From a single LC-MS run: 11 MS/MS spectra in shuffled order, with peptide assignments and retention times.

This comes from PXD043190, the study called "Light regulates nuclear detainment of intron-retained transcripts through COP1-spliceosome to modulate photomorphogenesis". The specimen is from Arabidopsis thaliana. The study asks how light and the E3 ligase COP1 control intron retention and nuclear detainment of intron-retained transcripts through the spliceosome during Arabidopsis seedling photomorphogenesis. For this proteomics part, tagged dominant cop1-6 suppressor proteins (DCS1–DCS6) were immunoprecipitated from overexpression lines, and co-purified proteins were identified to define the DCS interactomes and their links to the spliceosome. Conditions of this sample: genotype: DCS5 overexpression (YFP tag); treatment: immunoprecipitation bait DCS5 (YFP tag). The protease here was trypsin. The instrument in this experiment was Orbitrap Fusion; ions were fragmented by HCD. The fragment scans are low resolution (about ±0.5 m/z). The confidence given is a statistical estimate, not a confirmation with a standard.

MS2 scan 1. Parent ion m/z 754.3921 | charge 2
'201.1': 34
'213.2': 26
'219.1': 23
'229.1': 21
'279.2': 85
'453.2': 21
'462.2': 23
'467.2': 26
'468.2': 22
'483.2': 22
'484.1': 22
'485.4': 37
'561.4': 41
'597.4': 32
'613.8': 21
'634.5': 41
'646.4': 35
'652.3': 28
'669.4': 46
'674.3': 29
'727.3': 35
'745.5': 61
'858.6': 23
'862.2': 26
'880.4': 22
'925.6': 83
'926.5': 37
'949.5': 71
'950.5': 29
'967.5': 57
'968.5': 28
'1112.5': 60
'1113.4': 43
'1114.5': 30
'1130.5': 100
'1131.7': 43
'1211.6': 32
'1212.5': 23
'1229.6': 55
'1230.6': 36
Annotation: y2 +IF (279.2), y9 (926.5), b5 (485.4), b7 +PS (669.4), b10 +PGG (880.4), b11 +S (967.5), b12 +Y (1130.5), b13 +V (1229.6), b5-H2O (467.2), b7-NH3 (652.3), b11-H2O (949.5), b12-H2O (1112.5), b13-H2O (1211.6), precursor-H2O 2+ (745.5), b11 isotope (968.5), b12-H2O isotope (1113.4), b12 isotope (1131.7), b13-H2O isotope (1212.5), b13 isotope (1230.6)
First choice: ILGSNPSPGGSYVIF
Assignment confidence: 99%
Recorded at 75.0 min

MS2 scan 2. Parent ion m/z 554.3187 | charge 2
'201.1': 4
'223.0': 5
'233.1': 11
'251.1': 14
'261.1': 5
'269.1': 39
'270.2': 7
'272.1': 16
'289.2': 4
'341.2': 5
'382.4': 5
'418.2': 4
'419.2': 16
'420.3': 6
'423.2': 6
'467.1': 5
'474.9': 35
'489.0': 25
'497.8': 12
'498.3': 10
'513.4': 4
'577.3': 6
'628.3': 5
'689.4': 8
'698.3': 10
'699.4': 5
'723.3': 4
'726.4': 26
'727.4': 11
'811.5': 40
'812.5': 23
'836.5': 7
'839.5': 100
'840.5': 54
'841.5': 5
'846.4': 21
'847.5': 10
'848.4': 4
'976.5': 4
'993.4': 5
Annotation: y2 +HL (269.1), y3 +L (382.4), y6 +PPL (689.4), y7 2+ +R (423.2), b3 +FDR (419.2), b6 +PPL (726.4), b7 +L (839.5), b8 +H (976.5), b8 2+ (489.0), y2-H2O (251.1), b4-H2O (498.3), a6 (698.3), b3 isotope (420.3), b6 isotope (727.4), b7 isotope (840.5)
First choice: FDRPPLLHL
Assignment confidence: 99%
Recorded at 57.7 min

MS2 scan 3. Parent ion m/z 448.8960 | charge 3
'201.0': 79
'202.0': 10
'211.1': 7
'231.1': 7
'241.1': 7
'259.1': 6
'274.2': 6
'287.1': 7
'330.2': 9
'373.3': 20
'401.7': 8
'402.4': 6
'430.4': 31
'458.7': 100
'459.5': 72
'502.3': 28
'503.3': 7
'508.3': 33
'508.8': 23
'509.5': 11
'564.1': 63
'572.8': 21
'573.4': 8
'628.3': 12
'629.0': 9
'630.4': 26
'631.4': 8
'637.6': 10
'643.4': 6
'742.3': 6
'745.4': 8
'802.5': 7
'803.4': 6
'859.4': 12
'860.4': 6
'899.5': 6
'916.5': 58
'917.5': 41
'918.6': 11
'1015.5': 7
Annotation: y2 +VR (274.2), y3 +V (373.3), y4 +E (502.3), y5 +K (630.4), y6 +D (745.4), y7 +G (802.5), y7 2+ (401.7), y8 +G (859.4), y8 2+ (430.4), y9 +G (916.5), y9 2+ (458.7), y10 +V (1015.5), y10 2+ (508.3), y11 2+ +E (572.8), y12 2+ +E (637.6), b2 +AE (201.0), b3 +E (330.2), y9-NH3 (899.5), y12-H2O 2+ (628.3), y4 isotope (503.3), y5 isotope (631.4), y8 isotope (860.4), y9 isotope (917.5)
First choice: AEEVGGGDKEVVR
Assignment confidence: 99%
Recorded at 24.1 min

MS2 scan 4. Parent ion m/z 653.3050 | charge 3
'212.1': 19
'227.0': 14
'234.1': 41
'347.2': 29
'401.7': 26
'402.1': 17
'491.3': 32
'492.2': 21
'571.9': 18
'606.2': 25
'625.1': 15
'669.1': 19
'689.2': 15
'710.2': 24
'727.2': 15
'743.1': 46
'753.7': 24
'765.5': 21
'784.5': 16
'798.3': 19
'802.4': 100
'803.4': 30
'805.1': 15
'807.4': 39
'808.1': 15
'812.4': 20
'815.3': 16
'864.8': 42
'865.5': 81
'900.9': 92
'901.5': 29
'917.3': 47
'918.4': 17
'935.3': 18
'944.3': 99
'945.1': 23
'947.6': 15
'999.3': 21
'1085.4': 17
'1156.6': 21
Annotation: y2 +SK (234.1), y3 +I (347.2), y5 +GS (491.3), y6 +D (606.2), y8 +PV (802.4), y8 2+ (401.7), y9 +D (917.3), y12 2+ +EYK (669.1), y13 2+ +F (743.1), y14 2+ +E (807.4), y15 2+ +D (864.8), y16 2+ +A (900.9), y17 2+ +S (944.3), b10 (1156.6), b3-H2O (212.1), b14-H2O 2+ (753.7), y8 isotope (803.4), y9 isotope (918.4)
First choice: ASADEFEYKDPVDGSISK
Assignment confidence: 99%
Recorded at 45.9 min

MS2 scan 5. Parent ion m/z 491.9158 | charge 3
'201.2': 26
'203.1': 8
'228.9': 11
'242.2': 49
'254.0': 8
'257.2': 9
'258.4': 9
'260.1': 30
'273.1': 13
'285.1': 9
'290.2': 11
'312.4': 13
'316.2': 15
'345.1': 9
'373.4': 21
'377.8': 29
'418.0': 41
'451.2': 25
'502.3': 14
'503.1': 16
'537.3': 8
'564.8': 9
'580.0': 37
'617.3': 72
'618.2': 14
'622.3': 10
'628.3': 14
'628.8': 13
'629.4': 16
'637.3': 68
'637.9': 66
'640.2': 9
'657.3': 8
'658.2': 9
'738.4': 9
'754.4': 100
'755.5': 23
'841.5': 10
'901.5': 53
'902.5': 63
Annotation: y2 +DR (290.2), y4 +IV (502.3), y5 +D (617.3), y6 +H (754.4), y6 2+ (377.8), y7 +F (901.5), y7 2+ (451.2), y10 2+ +SGL (580.0), y11 2+ +D (637.3), b2 +SL (201.2), b3 +D (316.2), y2-NH3 (273.1), y11-H2O 2+ (628.3), y5 isotope (618.2), y6 isotope (755.5)
First choice: SLDSGLFHDIVDR
Assignment confidence: 99%
Recorded at 62.3 min

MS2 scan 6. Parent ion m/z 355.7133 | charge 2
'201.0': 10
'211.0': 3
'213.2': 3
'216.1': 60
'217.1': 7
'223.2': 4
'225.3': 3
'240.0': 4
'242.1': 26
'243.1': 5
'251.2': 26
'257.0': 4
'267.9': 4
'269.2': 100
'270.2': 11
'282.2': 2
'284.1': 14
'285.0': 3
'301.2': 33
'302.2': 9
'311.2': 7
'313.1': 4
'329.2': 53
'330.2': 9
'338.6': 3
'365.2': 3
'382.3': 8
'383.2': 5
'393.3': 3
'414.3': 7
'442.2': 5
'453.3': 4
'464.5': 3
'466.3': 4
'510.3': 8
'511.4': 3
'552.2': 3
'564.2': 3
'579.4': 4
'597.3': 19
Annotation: y2 +LH (269.2), y3 +I (382.3), y4 +A (453.3), y5 +G (510.3), y6 +S (597.3), b2 +IS (201.0), b4 +GA (329.2), b5 +I (442.2), y2-H2O (251.2), y6-H2O (579.4), b4-H2O (311.2), a5 (414.3), y5 isotope (511.4)
First choice: ISGAILH
Assignment confidence: 99%
Recorded at 35.0 min

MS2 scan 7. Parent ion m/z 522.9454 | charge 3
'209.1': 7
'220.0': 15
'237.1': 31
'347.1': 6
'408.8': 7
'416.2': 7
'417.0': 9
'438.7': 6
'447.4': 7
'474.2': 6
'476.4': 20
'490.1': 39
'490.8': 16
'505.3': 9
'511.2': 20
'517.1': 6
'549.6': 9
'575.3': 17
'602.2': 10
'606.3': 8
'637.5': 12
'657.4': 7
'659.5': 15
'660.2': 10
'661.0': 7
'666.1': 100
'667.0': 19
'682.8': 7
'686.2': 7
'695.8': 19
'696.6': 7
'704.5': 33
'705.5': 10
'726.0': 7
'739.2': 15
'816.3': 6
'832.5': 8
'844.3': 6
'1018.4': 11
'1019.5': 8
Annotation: y4 (476.4), y5 +V (575.3), y6 +E (704.5), y7 +K (832.5), y7 2+ (417.0), y9 +GE (1018.4), y13 2+ (666.1), y14 3+ +H (490.1), b2 +VH (237.1), b6 (549.6), b7 +G (606.3), y6-H2O (686.2), a2 (209.1), y12 2+ or b13-H2O 2+ (637.5), precursor-H2O 3+ (517.1), y6 isotope (705.5), y9 isotope (1019.5)
First choice: VHGAALGEKEVEATR
Assignment confidence: 99%
Recorded at 26.7 min

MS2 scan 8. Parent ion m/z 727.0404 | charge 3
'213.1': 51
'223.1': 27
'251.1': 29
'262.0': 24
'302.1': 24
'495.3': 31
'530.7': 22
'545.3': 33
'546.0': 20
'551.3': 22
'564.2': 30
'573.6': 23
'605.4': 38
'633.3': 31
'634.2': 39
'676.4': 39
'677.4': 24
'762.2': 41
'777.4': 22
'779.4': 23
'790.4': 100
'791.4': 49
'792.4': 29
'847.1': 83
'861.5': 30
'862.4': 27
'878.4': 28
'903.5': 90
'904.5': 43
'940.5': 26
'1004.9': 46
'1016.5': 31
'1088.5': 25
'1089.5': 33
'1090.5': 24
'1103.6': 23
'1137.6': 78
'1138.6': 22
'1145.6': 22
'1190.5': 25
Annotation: y2 +DK (262.0), y5 +TLE (605.4), y6 +A (676.4), y7 +N (790.4), y8 +L (903.5), y9 +L (1016.5), y10 +S (1103.6), y11 +S (1190.5), b2 +VL (213.1), b6 (633.3), b8 +PM (861.5), b9 2+ +Q (495.3), b11-H2O (1145.6), y7 isotope (791.4), y8 isotope (904.5)
First choice: VLAPHDPMQSSLLNATLEDK
Assignment confidence: 99%
Recorded at 60.1 min

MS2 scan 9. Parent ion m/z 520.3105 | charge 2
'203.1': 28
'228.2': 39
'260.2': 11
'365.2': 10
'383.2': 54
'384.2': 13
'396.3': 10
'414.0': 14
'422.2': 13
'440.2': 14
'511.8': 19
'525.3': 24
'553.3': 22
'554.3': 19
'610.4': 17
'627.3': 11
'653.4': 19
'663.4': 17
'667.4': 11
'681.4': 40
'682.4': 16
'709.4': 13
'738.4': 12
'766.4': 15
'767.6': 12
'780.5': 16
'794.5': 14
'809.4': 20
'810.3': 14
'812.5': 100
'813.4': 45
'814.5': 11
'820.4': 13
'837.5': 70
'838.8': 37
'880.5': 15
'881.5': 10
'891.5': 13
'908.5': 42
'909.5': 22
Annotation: y2 +AL (203.1), y3 +G (260.2), y9 (812.5), b2 +VK (228.2), b6 (610.4), b7 +G (667.4), b8 +L (780.5), b9 +G (837.5), b10 +A (908.5), y9-H2O (794.5), b4-NH3 (365.2), b9-NH3 (820.4), b10-NH3 (891.5), y9 isotope (813.4), b10 isotope (909.5)
First choice: VKPGLDGLGAL
Assignment confidence: 99%
Recorded at 57.8 min

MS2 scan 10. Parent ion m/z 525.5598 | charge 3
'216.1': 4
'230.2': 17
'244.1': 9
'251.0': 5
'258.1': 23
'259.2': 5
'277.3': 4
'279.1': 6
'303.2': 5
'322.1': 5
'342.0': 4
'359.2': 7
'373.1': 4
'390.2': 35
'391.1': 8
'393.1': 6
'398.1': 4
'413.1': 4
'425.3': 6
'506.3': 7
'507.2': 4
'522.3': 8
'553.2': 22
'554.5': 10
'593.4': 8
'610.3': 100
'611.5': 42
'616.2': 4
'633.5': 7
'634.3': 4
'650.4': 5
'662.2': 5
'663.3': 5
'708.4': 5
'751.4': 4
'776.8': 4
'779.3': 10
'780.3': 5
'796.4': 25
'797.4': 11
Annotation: y2 +QR (303.2), y3 +S (390.2), y4 +Y (553.2), y5 +G (610.3), y6 +W (796.4), b2 +AW (258.1), b6 (779.3), b9 2+ +WGY (593.4), y3-NH3 (373.1), a2 (230.2), a3 (393.1), y3 isotope (391.1), y5 isotope (611.5), b6 isotope (780.3), y6 isotope (797.4)
First choice: AWYDNEWGYSQR
Assignment confidence: 99%
Recorded at 56.8 min

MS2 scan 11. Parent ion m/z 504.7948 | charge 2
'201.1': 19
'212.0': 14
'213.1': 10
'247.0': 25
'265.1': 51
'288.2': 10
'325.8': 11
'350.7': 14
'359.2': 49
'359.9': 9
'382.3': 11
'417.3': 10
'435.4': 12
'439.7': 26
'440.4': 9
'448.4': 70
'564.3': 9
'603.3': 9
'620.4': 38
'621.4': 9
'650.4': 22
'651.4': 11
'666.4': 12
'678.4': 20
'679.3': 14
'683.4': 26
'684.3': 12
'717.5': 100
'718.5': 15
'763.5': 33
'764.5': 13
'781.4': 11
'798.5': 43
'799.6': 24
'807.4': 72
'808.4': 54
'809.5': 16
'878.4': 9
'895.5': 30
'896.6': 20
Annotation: y3 +LIN (359.2), y6 +ARP (683.4), y7 +D (798.5), y8 +P (895.5), y8 2+ (448.4), b6 (650.4), b7 +L (763.5), y6-NH3 (666.4), b6 isotope (651.4), y6 isotope (684.3), b7 isotope (764.5), y7 isotope (799.6), y8 isotope (896.6)
First choice: LPDARPLIN
Assignment confidence: 98%
Recorded at 45.8 min